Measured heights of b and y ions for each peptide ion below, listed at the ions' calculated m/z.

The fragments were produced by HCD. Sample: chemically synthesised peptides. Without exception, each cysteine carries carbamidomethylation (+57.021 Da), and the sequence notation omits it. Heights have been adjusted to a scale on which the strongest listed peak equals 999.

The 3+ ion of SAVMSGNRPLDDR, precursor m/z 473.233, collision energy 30
[159.076,230] = b2+ / [175.119,180] = y1+
[258.145,130] = b3+ / [290.146,470] = y2+
[443.230,20] = y7++ / [471.741,100] = y8++
[515.257,629] = y9++ / [580.777,999] = y10++
[615.310,80] = y5+ / [630.312,589] = y11++
[665.830,50] = y12++

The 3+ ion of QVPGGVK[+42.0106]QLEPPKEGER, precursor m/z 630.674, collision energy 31
[175.119,50] = y1+ / [228.134,120] = b2+
[358.190,10] = y6++ / [361.183,50] = y3+
[406.717,290] = y7++ / [490.226,40] = y4+
[591.809,10] = y10++ / [618.321,10] = y5+
[676.862,90] = y11++ / [715.373,80] = y6+
[754.907,70] = y13++ / [783.418,150] = y14++
[812.426,549] = y7+ / [831.944,999] = y15++
[941.469,120] = y8+ / [1054.553,110] = y9+
[1182.611,80] = y10+ / [1352.717,40] = y11+

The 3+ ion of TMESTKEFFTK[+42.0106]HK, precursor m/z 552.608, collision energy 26
[147.113,20] = y1+ / [233.095,120] = b2+
[284.172,20] = y2+ / [351.700,10] = y5++
[362.138,20] = b3+ / [425.235,20] = y6++
[454.277,20] = y3+ / [553.803,30] = y8++
[555.325,40] = y4+ / [604.327,40] = y9++
[647.843,220] = y10++ / [702.393,40] = y5+
[712.364,999] = y11++ / [777.885,150] = y12++
[807.355,10] = b7+ / [849.462,40] = y6+
[954.424,10] = b8+ / [978.504,30] = y7+

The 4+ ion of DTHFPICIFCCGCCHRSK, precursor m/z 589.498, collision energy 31
[147.113,30] = y1+ / [234.145,40] = y2+
[299.635,40] = b5++ / [354.141,180] = b3+
[356.177,20] = b6++ / [390.246,60] = y3+
[408.821,10] = y9+++ / [436.192,90] = b7++
[452.697,30] = y7++ / [457.844,50] = y10+++
[492.734,10] = b8++ / [501.209,420] = b4+
[527.305,60] = y4+ / [532.713,180] = y8++
[548.882,10] = y12+++ / [598.262,170] = b5+
[612.728,569] = y9++ / [686.262,999] = y10++
[711.346,290] = b6+ / [742.804,430] = y11++
[822.820,320] = y12++ / [847.366,20] = y6+
[871.377,160] = b7+ / [904.388,100] = y7+
[984.461,50] = b8+ / [1064.418,80] = y8+
[1224.449,40] = y9+ / [1371.517,20] = y10+